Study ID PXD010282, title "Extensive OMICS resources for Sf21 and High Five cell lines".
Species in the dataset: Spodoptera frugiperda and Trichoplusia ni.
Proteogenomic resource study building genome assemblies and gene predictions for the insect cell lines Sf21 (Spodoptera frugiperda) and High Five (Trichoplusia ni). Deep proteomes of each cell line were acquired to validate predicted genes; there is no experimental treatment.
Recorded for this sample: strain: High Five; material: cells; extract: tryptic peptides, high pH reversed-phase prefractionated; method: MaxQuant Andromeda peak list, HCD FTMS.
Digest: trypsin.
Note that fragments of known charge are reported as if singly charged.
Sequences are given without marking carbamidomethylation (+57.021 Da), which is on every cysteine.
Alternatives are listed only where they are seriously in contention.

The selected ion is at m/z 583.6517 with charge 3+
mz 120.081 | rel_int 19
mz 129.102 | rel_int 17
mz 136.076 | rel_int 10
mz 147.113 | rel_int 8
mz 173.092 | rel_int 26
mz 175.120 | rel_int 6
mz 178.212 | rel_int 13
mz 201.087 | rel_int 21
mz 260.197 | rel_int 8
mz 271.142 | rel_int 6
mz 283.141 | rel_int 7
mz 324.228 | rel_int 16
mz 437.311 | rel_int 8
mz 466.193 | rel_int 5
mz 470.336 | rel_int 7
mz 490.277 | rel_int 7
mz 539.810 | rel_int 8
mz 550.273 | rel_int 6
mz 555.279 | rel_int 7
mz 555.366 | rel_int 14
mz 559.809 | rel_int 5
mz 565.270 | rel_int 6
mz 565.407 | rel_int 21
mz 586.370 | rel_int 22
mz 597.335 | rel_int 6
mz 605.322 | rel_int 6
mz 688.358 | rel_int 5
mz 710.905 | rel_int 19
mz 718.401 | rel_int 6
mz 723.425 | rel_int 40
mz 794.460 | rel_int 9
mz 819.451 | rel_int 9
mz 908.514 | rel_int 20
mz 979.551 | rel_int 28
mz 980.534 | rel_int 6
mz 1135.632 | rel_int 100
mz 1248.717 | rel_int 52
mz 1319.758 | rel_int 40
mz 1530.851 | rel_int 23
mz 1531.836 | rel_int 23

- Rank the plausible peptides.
  AEQTALGVANAHGVAALR
Posterior probability: 0.99
Alternative assignments: none found

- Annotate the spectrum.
  a2+ 173.092; y1+ 175.120; b2+ 201.087; y10++ 490.277; y11++ 539.810; y12-NH3++ 559.809; y6+ 586.370; y15++ 710.905; y7+ 723.425; y8+ 794.460; y9+ 908.514; y10+ 979.551; y12+ 1135.632; y13+ 1248.717; y14+ 1319.758; y16-H2O+ 1530.851; y16-NH3+ 1531.836

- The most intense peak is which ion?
  The ion at m/z 1135.632 is y12+, corresponding to the last 12 residues (GVANAHGVAALR), charge 1+.

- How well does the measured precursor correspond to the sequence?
  The calculated value is m/z 583.6516, and the resulting error is +0.2 ppm.

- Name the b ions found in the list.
  b2.